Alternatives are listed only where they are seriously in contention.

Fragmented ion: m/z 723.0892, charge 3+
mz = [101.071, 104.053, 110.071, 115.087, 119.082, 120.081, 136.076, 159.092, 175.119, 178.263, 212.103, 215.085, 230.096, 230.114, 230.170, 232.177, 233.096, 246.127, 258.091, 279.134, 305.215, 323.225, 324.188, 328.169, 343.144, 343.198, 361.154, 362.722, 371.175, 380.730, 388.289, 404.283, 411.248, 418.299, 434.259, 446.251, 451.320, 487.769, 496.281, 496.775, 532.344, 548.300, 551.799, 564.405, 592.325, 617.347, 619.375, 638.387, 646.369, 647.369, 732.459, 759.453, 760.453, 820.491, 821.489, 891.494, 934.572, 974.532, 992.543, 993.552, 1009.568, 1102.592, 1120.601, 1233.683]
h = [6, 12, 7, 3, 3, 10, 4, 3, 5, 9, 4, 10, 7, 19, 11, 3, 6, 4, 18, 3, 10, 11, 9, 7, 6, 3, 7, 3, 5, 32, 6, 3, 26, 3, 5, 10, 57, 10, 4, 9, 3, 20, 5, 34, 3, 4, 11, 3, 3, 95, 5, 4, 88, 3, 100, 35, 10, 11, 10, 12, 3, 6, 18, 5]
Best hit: (+304.21)-ENVIMTQILPC(+57.02)IK(+304.21) (confidence 0.99)
PTMs: a TMTpro tag on the N-terminus, carbamidomethylation on C11 and a TMTpro tag on K13
Molecular formula: C84[13C]14H169N19[15N]4O26S2
Precursor error: +2.6 ppm
Backbone bonds with an ion: 12 of 12
Protein match: Serine/threonine-protein phosphatase 2A 65 kDa regulatory subunit A alpha isoform (Ppp2r1a, Q76MZ3)
Position in protein: 319-331
Organism: Mus musculus
Observed mass: 2166.246 Da
Marked peaks: 101.071 Imm-Q, 104.053 Imm-M, 212.103 int(TQ-H2O), 215.085 int(MT-H2O), 230.096 int(PC(+57.02)-CO), 230.114 int(TQ), 233.096 int(MT), 258.091 int(PC(+57.02)), 305.215 whole tag, 343.144 int(MTQ-H2O), 343.198 int(TQI), 361.154 int(MTQ), 362.722 y(3)²⁺, 371.175 int(LPC(+57.02)), 411.248 y(4)²⁺, 434.259 b(1), 451.320 y(1), 548.300 b(2), 564.405 y(2), 619.375 a(3), 647.369 b(3), 732.459 a(4), 760.453 b(4), 821.489 y(4), 891.494 b(5), 934.572 y(5), 974.532 b(6)-H2O, 992.543 b(6), 993.552 b(6) iso1, 1102.592 b(7)-H2O, 1120.601 b(7), 1233.683 b(8)

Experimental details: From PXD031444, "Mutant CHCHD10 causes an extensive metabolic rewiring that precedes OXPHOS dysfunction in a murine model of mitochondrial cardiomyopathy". The analysed material came from Mus musculus. Digestion protease: trypsin. Spectra were recorded on Orbitrap Fusion Lumos using HCD fragmentation.